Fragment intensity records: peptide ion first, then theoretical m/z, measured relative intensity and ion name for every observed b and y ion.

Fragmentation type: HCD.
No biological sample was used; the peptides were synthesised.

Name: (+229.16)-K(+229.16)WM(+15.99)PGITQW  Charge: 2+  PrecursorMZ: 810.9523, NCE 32
644.8781:1000 = b7^2+
594.3542:936 = b6^2+
708.9073:923 = b8^2+
920.5428:820 = b3
701.3617:782 = y6
587.4281:654 = b1
773.5074:641 = b2
537.8121:577 = b5^2+
1187.7010:449 = b6
333.1557:231 = y2
1288.7488:218 = b7
1074.6171:167 = b5
434.2034:154 = y3
205.0972:103 = y1
848.3971:38 = y7

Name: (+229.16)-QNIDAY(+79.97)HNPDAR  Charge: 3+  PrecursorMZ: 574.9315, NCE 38
246.1561:1000 = y2
700.3827:380 = b4
458.2358:340 = y4
771.4199:310 = b5
472.2717:260 = b2
572.2787:260 = y5
633.2793:220 = b8^2+
1014.4495:200 = b6
175.1190:140 = y1
709.3376:140 = y6
355.1725:120 = y6^2+
576.2578:100 = b7^2+
585.3558:100 = b3
739.3192:90 = b10^2+
358.2288:70 = b1
512.2058:70 = y8^2+
361.1830:30 = y3
476.6873:30 = y7^2+
1138.4313:30 = y9

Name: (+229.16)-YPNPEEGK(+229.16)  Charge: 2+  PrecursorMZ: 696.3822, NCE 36
999.5308:1000 = y7
393.2336:840 = b1
788.4351:600 = y5
433.2972:260 = y2
604.3292:200 = b3
562.3398:180 = y3
394.7212:120 = y5^2+
902.4781:100 = y6
959.4672:70 = b6
376.2757:60 = y1
691.3824:60 = y4
500.2691:50 = y7^2+
830.4246:50 = b5
490.2863:30 = b2
451.7427:20 = y6^2+
701.3820:10 = b4

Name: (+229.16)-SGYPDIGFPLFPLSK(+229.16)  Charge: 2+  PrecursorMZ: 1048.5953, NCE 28
673.4446:1000 = y4
1030.6498:820 = y7
537.2870:790 = b3
749.3668:740 = b5
1066.5406:620 = b8
862.4508:330 = b6
1347.8237:280 = y10
1234.7397:270 = y9
1423.7460:260 = b11
1559.9034:230 = y12
820.5130:220 = y5
376.2757:190 = y1
463.3078:190 = y2
919.4723:160 = b7
1276.6775:120 = b10
317.2022:90 = b1
374.2237:90 = b2
780.4554:80 = y12^2+
1177.7183:70 = y8
576.3918:20 = y3
634.3398:20 = b4
861.9871:20 = y13^2+
890.4978:20 = y14^2+
933.5970:20 = y6
1462.8507:20 = y11
1633.8827:20 = b13
1720.9148:20 = b14
515.8286:10 = y7^2+
1163.5934:10 = b9
1779.9883:10 = y14

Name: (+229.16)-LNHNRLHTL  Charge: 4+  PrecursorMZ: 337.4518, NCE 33
432.7537:1000 = b5^2+
457.2972:831 = b2
343.2543:675 = b1
132.1019:416 = y1
489.2957:273 = b6^2+
233.1496:221 = y2
557.8252:182 = b7^2+
297.6817:169 = b3^2+
594.3561:143 = b3
708.3990:130 = b4
288.8382:104 = b5^3+
354.7032:104 = b4^2+
372.2192:65 = b7^3+
753.4366:52 = y6

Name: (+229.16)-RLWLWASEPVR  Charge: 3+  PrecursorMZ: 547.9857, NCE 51
175.1190:1000 = y1
371.2401:580 = y3
193.6393:430 = b1^2+
386.2713:400 = b1
492.8027:220 = b5^2+
658.3519:220 = y6
587.3148:160 = y5
528.3212:150 = b6^2+
685.4347:150 = b3
798.5187:150 = b4
343.2210:140 = b3^2+
399.7630:120 = b4^2+
844.4312:100 = y7
250.1813:80 = b2^2+
499.3554:80 = b2
274.1874:60 = y2
984.5981:50 = b5
186.1237:40 = y3^2+
571.8372:40 = b7^2+
500.2827:30 = y4
1055.6351:20 = b6
1142.6672:20 = b7

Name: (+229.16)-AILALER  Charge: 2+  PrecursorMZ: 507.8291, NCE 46
175.1190:1000 = y1
527.3754:910 = b3
414.2914:790 = b2
598.4125:650 = b4
301.2073:620 = b1
488.2827:90 = y4
601.3668:90 = y5
304.1616:80 = y2
714.4509:70 = y6
417.2456:50 = y3
711.4966:50 = b5

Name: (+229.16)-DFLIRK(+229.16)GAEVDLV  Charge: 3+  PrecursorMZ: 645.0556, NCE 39
345.1971:1000 = b1
605.3496:750 = b3
492.2656:550 = b2
851.9982:450 = b11^2+
118.0863:350 = y1
231.1703:350 = y2
794.9849:250 = y12^2+
718.4337:200 = b4
744.9506:200 = b9^2+
346.1973:150 = y3
437.7710:100 = b5^2+
644.9107:100 = b7^2+
794.4848:100 = b10^2+
721.4506:50 = y11^2+
874.5348:50 = b5

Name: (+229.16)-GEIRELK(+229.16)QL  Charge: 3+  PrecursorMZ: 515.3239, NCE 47
416.2343:1000 = b2
529.3184:300 = b3
617.4184:220 = y3
287.1917:210 = b1
343.2133:160 = b4^2+
564.8687:130 = y7^2+
508.3267:90 = y6^2+
927.5461:90 = b6
132.1019:80 = y1
859.5450:80 = y5
685.4194:70 = b4
730.5024:70 = y4
407.7346:50 = b5^2+
464.2767:40 = b6^2+
260.1605:30 = y2
814.4620:20 = b5

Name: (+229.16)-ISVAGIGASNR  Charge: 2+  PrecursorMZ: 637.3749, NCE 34
343.2543:1000 = b1
931.4955:800 = y10
657.4133:670 = b5
175.1190:660 = y1
430.2863:590 = b2
529.3547:400 = b3
745.3951:370 = y8
600.3918:360 = b4
674.3580:310 = y7
770.4974:280 = b6
827.5188:250 = b7
504.2525:190 = y5
844.4636:170 = y9
898.5559:140 = b8
1099.6309:110 = b10
289.1619:80 = y2
617.3365:70 = y6
376.1939:60 = y3
985.5880:60 = b9
447.2310:50 = y4

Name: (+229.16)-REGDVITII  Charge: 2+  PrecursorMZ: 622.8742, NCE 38
344.1848:1000 = b4^2+
500.7849:810 = b7^2+
450.2610:450 = b6^2+
393.7190:330 = b5^2+
558.3861:280 = y5
687.3623:260 = b4
786.4307:170 = b5
1000.5625:160 = b7
245.1860:140 = y2
899.5148:130 = b6
132.1019:70 = y1
386.2713:20 = b1
1113.6465:20 = b8
515.3139:10 = b2

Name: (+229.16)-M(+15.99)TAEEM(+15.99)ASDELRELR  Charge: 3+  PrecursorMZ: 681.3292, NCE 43
288.2030:1000 = y2
175.1190:930 = y1
408.2403:570 = y6^2+
343.7190:470 = y5^2+
417.2456:210 = y3
465.7538:130 = y7^2+
544.7884:130 = y9^2+
678.3330:110 = b4
478.2533:90 = b2
549.2904:90 = b3
377.2056:50 = b1
509.2698:50 = y8^2+
815.4734:50 = y6
686.4308:40 = y5
807.3756:40 = b5
287.1770:30 = y4^2+
782.8672:20 = y13^2+

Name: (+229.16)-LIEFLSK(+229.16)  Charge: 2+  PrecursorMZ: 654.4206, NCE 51
343.2543:1000 = b1
585.3809:540 = b3
456.3383:380 = b2
463.3078:240 = y2
376.2757:210 = y1
732.4493:90 = b4
576.3918:80 = y3
723.4603:60 = y4
852.5028:30 = y5
845.5334:10 = b5